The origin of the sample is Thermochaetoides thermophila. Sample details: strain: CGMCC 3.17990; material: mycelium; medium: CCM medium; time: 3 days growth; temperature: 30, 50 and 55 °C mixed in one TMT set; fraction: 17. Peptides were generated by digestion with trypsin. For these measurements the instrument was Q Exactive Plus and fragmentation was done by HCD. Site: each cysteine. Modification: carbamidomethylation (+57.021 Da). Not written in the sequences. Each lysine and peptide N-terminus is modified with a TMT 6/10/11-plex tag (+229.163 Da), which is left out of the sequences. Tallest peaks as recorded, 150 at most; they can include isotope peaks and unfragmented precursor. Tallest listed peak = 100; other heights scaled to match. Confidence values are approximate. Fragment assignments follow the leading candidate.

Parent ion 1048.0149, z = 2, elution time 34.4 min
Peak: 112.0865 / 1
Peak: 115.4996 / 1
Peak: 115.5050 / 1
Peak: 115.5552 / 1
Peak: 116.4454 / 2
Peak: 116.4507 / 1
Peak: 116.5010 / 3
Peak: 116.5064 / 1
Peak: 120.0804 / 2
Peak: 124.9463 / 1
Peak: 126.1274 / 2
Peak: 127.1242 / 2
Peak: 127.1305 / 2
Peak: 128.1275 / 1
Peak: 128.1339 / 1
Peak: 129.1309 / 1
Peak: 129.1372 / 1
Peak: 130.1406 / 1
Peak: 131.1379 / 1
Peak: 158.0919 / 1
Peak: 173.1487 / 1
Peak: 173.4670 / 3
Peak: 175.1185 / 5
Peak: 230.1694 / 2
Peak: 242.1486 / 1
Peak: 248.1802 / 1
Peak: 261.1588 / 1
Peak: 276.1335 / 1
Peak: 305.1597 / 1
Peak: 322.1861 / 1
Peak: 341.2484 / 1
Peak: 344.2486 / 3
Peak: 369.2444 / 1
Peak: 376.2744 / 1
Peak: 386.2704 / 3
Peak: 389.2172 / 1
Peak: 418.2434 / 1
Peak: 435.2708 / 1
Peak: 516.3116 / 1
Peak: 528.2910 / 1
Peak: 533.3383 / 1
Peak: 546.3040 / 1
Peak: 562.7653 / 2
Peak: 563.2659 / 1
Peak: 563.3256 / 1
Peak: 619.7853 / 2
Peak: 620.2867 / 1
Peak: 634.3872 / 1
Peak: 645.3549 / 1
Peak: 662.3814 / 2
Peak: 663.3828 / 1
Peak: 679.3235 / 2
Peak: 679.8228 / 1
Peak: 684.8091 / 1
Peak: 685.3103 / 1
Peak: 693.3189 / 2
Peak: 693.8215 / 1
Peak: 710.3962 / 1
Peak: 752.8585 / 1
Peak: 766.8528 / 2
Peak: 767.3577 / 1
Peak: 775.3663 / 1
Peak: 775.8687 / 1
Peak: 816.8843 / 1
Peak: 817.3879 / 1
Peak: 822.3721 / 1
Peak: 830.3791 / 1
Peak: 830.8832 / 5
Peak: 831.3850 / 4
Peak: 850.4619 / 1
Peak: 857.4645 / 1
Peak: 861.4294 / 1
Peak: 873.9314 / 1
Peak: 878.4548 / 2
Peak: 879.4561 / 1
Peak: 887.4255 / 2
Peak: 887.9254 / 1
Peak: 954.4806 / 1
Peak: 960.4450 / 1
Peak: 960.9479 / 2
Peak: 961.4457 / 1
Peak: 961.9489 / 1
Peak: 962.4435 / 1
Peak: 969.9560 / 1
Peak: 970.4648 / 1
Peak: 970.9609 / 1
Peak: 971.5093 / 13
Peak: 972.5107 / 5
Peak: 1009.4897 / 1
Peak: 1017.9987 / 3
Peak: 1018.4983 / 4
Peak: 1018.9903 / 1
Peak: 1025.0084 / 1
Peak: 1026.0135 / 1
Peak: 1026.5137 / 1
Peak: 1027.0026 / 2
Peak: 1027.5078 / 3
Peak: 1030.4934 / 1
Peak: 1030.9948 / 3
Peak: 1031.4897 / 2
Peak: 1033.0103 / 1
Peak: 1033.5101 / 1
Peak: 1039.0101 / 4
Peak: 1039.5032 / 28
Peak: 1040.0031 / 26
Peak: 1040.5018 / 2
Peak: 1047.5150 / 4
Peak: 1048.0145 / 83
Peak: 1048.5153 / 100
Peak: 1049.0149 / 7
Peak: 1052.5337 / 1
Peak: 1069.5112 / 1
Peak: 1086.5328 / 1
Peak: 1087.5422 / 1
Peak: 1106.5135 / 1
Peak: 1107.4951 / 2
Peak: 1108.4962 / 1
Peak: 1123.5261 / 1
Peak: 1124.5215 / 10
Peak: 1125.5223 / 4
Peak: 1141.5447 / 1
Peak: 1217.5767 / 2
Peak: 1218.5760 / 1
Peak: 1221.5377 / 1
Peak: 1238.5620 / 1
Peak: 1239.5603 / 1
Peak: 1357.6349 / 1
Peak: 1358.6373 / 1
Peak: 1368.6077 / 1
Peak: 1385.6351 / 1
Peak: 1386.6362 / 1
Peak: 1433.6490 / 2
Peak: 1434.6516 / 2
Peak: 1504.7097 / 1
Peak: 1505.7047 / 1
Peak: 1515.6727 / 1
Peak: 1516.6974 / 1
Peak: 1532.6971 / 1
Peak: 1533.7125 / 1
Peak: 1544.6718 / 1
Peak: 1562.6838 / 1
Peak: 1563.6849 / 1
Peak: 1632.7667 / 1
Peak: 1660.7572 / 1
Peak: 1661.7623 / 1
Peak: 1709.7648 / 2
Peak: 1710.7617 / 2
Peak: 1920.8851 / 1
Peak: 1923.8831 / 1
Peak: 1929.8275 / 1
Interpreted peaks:
y1: 175.1185
y2: 322.1861
y3: 435.2708
y4: 563.3256
y5: 710.3962
y6: 857.4645
y7: 971.5093
y8: 1086.5328
y9: 1217.5767
y11: 1433.6490
y12: 1562.6838
y13: 1709.7648
b1: 386.2704
b2: 533.3383
b3: 662.3814
b5: 878.4548
b6: 1009.4897
b7: 1124.5215
b7++: 562.7653
b8: 1238.5620
b8++: 619.7853
b9: 1385.6351
b9++: 693.3189
b10: 1532.6971
b10++: 766.8528
b11: 1660.7572
b11++: 830.8832
b12++: 887.4255
y1-NH3: 158.0919
y2-NH3: 305.1597
y3-NH3: 418.2434
y4-NH3: 546.3040
y7-NH3: 954.4806
y8-NH3: 1069.5112
y12-H2O: 1544.6718
b2-NH3: 516.3116
b3-NH3: 645.3549
b5-NH3: 861.4294
b7-H2O: 1106.5135
b7-NH3: 1107.4951
b8-NH3: 1221.5377
b9-NH3: 1368.6077
b9-NH3++: 684.8091
b10-NH3: 1515.6727
b11-NH3++: 822.3721
a3: 634.3872
a5: 850.4619
a9: 1357.6349
a10: 1504.7097
a11: 1632.7667
precursor-H2O++: 1039.0101
precursor-NH3++: 1039.5032
precursor++: 1048.0145
QL internal: 242.1486
LF internal: 261.1588
FQ internal: 276.1335
FQL internal: 389.2172
immonium R-NH3: 112.0865
immonium F: 120.0804
cleaved tag: 230.1694
reporter ion: 126.1274
reporter ion: 127.1242
reporter ion: 127.1305
reporter ion: 128.1275
reporter ion: 128.1339
reporter ion: 129.1309
reporter ion: 129.1372
reporter ion: 130.1406
reporter ion: 131.1379
b7++ M+1: 563.2659
b8++ M+1: 620.2867
b3 M+1: 663.3828
b9-NH3++ M+1: 685.3103
b9++ M+1: 693.8215
b10++ M+1: 767.3577
b11++ M+1: 831.3850
b5 M+1: 879.4561
b12++ M+1: 887.9254
y7 M+1: 972.5107
precursor-NH3++ M+1: 1040.0031
precursor-NH3++ M+2: 1040.5018
precursor++ M+1: 1048.5153
precursor++ M+2: 1049.0149
y8 M+1: 1087.5422
b7-NH3 M+1: 1108.4962
b7 M+1: 1125.5223
y9 M+1: 1218.5760
b8 M+1: 1239.5603
a9 M+1: 1358.6373
b9 M+1: 1386.6362
y11 M+1: 1434.6516
a10 M+1: 1505.7047
b10 M+1: 1533.7125
y12 M+1: 1563.6849
b11 M+1: 1661.7623
y13 M+1: 1710.7617
Interpretation: RFESEMDNFFQLFR 99%
PTMs: only the fixed ones
Formula: C93[13C]4H140N23[15N]O26S
Monoisotopic mass: 2094.0196 Da
Precursor mass error: -2.1 ppm
Cleavages seen: 12 of 13
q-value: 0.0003
Neutral mass: 2094.015 Da